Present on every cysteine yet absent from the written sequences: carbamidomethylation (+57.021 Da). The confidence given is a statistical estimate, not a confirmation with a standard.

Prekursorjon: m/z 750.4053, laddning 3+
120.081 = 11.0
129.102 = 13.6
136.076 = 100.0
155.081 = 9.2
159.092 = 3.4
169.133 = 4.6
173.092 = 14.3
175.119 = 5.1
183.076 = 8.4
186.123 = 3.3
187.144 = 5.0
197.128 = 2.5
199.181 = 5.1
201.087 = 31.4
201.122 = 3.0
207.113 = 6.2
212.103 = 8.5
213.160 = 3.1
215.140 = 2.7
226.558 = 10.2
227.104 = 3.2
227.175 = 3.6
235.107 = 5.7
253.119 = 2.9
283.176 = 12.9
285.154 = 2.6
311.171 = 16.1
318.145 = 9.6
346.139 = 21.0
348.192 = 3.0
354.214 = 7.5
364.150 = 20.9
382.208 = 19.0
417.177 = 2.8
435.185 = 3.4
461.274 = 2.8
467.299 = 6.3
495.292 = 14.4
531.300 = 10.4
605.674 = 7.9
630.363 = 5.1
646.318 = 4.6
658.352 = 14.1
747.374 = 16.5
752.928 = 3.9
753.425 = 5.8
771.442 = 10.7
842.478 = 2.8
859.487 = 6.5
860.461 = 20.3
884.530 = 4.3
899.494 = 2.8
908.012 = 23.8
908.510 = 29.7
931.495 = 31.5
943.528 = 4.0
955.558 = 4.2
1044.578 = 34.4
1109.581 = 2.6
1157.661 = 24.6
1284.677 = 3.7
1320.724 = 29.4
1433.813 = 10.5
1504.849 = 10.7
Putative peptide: EAYAPGGVALYILALTDNKNR
Probability: 99%
Modified residues: none
Calculated monoisotopic mass: 2248.1852 Da
Bond coverage: 14 of 20
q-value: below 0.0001
Source protein: Probable transcriptional regulatory protein Ferpe_1384 (Ferpe_1384, H9UD65)
Protein positions: 88-108
Measured neutral mass: 2248.194 Da
Stretches of unproven order: E1-A2, G6-V8, T16-D17, N18-N20
Peaks accounted for:
120.081 = 11.0 unknown
129.102 = 13.6 unknown
136.076 = 100.0 imm Y
155.081 = 9.2 PG internal
159.092 = 3.4 unknown
169.133 = 4.6 unknown
173.092 = 14.3 a2
175.119 = 5.1 y1
183.076 = 8.4 b2-H2O
186.123 = 3.3 unknown
187.144 = 5.0 LT-CO internal
197.128 = 2.5 LT-H2O internal
199.181 = 5.1 IL-CO internal
201.087 = 31.4 b2
201.122 = 3.0 unknown
207.113 = 6.2 AY-CO internal
212.103 = 8.5 PGG internal
213.160 = 3.1 unknown
215.140 = 2.7 LT internal
226.558 = 10.2 unknown
227.104 = 3.2 unknown
227.175 = 3.6 IL internal
235.107 = 5.7 AY internal
253.119 = 2.9 unknown
283.176 = 12.9 unknown
285.154 = 2.6 GGVA internal
311.171 = 16.1 PGGV internal
318.145 = 9.6 unknown
346.139 = 21.0 b3-H2O
348.192 = 3.0 ALY internal
354.214 = 7.5 unknown
364.150 = 20.9 b3
382.208 = 19.0 PGGVA internal
417.177 = 2.8 b4-H2O
435.185 = 3.4 b4
461.274 = 2.8 ALYI internal
467.299 = 6.3 unknown
495.292 = 14.4 PGGVAL internal
531.300 = 10.4 y4
605.674 = 7.9 unknown
630.363 = 5.1 unknown
646.318 = 4.6 unknown
658.352 = 14.1 unknown
747.374 = 16.5 y6
752.928 = 3.9 y13²⁺
753.425 = 5.8 y13²⁺ iso1
771.442 = 10.7 unknown
842.478 = 2.8 unknown
859.487 = 6.5 y16²⁺
860.461 = 20.3 y7
884.530 = 4.3 unknown
899.494 = 2.8 y17-NH3²⁺
908.012 = 23.8 y17²⁺
908.510 = 29.7 y17²⁺ iso1
931.495 = 31.5 y8
943.528 = 4.0 y18²⁺
955.558 = 4.2 unknown
1044.578 = 34.4 y9
1109.581 = 2.6 unknown
1157.661 = 24.6 y10
1284.677 = 3.7 unknown
1320.724 = 29.4 y11
1433.813 = 10.5 y12
1504.849 = 10.7 y13

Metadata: The biological source of the sample is Fervidobacterium pennivorans DSM 9078. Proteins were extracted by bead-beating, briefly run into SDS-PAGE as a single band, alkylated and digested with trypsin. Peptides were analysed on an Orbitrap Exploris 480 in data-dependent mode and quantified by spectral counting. The digest was prepared with trypsin. Analysis was carried out on Orbitrap Exploris 480.